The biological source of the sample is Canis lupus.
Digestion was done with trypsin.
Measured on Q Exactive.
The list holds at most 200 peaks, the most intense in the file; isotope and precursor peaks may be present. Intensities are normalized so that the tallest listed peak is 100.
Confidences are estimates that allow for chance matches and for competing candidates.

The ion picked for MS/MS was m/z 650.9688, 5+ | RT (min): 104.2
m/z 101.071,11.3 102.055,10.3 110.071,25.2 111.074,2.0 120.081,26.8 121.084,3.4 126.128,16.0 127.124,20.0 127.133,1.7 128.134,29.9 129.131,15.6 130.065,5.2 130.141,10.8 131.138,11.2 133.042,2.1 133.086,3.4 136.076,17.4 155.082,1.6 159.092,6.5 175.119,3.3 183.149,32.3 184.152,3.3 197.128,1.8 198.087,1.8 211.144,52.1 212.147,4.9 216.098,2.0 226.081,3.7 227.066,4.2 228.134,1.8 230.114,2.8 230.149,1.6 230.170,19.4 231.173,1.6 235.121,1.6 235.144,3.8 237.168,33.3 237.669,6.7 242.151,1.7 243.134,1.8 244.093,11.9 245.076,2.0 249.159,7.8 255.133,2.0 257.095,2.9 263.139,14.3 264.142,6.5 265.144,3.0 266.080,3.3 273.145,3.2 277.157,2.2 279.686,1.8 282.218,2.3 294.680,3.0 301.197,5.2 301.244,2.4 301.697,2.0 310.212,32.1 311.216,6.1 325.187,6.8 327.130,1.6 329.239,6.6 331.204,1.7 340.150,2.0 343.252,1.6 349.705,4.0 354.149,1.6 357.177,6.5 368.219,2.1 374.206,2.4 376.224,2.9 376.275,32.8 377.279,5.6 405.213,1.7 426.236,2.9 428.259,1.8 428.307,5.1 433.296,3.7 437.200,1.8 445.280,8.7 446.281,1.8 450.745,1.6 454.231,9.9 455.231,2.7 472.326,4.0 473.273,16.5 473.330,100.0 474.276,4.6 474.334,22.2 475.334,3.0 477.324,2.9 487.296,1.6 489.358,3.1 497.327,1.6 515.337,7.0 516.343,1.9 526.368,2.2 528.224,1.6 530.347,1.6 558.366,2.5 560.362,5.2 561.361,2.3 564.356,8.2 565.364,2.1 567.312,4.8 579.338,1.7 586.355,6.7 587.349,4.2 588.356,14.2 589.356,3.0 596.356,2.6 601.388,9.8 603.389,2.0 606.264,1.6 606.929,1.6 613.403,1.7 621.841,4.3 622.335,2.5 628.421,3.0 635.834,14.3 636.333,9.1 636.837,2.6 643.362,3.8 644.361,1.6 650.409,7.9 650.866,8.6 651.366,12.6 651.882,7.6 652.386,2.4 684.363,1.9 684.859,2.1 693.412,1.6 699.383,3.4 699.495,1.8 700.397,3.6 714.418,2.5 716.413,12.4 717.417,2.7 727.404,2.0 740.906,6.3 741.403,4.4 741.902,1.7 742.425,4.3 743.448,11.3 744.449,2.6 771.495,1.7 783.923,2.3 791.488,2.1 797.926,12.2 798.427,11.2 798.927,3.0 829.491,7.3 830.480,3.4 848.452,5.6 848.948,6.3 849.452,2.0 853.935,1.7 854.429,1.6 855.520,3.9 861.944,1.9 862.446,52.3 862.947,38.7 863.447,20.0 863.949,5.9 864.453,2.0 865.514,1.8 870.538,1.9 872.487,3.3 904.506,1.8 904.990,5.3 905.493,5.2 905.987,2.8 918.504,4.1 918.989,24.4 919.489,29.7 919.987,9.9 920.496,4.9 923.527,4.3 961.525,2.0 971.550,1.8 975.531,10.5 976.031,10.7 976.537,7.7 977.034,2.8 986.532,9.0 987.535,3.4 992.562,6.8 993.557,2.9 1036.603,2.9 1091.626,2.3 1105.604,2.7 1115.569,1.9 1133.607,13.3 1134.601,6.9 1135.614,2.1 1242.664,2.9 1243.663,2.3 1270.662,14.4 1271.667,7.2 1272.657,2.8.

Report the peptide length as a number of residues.
24 amino acid residues.

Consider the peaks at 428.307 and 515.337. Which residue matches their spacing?
The gap is 87.030, which matches serine (S), residue mass 87.032.

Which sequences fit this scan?
[TMT6plex]-VVSLDENFHPLNELIPLVYIQDPK[TMT6plex]
P(correct): 99%

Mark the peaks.
101.071 -> immonium Q, 102.055 -> immonium E, 110.071 -> immonium H, 111.074 -> immonium H iso1, 120.081 -> immonium F, 121.084 -> immonium F iso1, 126.128 -> tag reporter, 127.124 -> tag reporter, 127.133 -> tag reporter, 128.134 -> tag reporter, 129.131 -> tag reporter, 130.141 -> tag reporter, 131.138 -> tag reporter, 136.076 -> immonium Y, 183.149 -> int(PL-CO), 184.152 -> int(PL-CO) iso1, 211.144 -> int(PL), 212.147 -> int(PL) iso1, 216.098 -> int(EN-CO), 226.081 -> int(EN-H2O), 227.066 -> int(DE-H2O), 228.134 -> int(LN), 230.170 -> intact tag, 231.173 -> intact tag iso1, 235.121 -> int(HP), 235.144 -> int(VY-CO), 237.168 -> y2++, 237.669 -> y2++ iso1, 242.151 -> int(IQ), 243.134 -> int(EL), 244.093 -> int(EN), 245.076 -> int(DE), 249.159 -> int(YI-CO), 263.139 -> int(VY), 277.157 -> int(YI), 294.680 -> y3++, 301.244 -> a1, 310.212 -> int(PLV), 311.216 -> int(PLV) iso1, 325.187 -> int(PLN), 329.239 -> b1, 349.705 -> y4-H2O++, 357.177 -> int(LNE), 376.224 -> int(LVY), 376.275 -> y1, 377.279 -> y1 iso1, 405.213 -> int(YIQ), 428.307 -> b2, 454.231 -> int(PLNE), 455.231 -> int(PLNE) iso1, 473.273 -> int(PLVY), 473.330 -> y2, 474.276 -> int(PLVY) iso1, 474.334 -> y2 iso1, 475.334 -> y2 iso2, 497.327 -> b3-H2O, 515.337 -> b3, 516.343 -> b3 iso1, 528.224 -> int(ENFH), 567.312 -> int(PLNEL), 586.355 -> int(PLVYI), 588.356 -> y3, 589.356 -> y3 iso1, 628.421 -> b4, 635.834 -> b9++, 636.333 -> b9++ iso1, 636.837 -> b9++ iso2, 684.363 -> b10++, 684.859 -> b10++ iso1, 699.383 -> y4-NH3, 714.418 -> int(PLVYIQ), 716.413 -> y4, 717.417 -> y4 iso1, 740.906 -> b11++, 741.403 -> b11++ iso1, 741.902 -> b11++ iso2, 743.448 -> b5, 744.449 -> b5 iso1, 797.926 -> b12++, 798.427 -> b12++ iso1, 798.927 -> b12++ iso2, 829.491 -> y5, 853.935 -> b13-NH3++, 862.446 -> b13++, 862.947 -> b13++ iso1, 863.447 -> b13++ iso2, 863.949 -> b13++ iso3, 872.487 -> b6, 918.989 -> b14++, 919.489 -> b14++ iso1, 919.987 -> b14++ iso2, 920.496 -> b14++ iso3, 975.531 -> b15++, 976.031 -> b15++ iso1, 976.537 -> b15++ iso2, 977.034 -> b15++ iso3, 986.532 -> b7, 987.535 -> b7 iso1, 992.562 -> y6, 993.557 -> y6 iso1, 1091.626 -> y7, 1105.604 -> a8, 1133.607 -> b8, 1134.601 -> b8 iso1, 1135.614 -> b8 iso2, 1242.664 -> a9, 1243.663 -> a9 iso1, 1270.662 -> b9, 1271.667 -> b9 iso1

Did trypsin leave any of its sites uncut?
None present.

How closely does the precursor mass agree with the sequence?
Calculation gives m/z 650.9684, hence an error of +0.7 ppm.

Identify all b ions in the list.
b1, b2, b3, b4, b5, b6, b7, b8, b9, b10, b11, b12, b13, b14 and b15.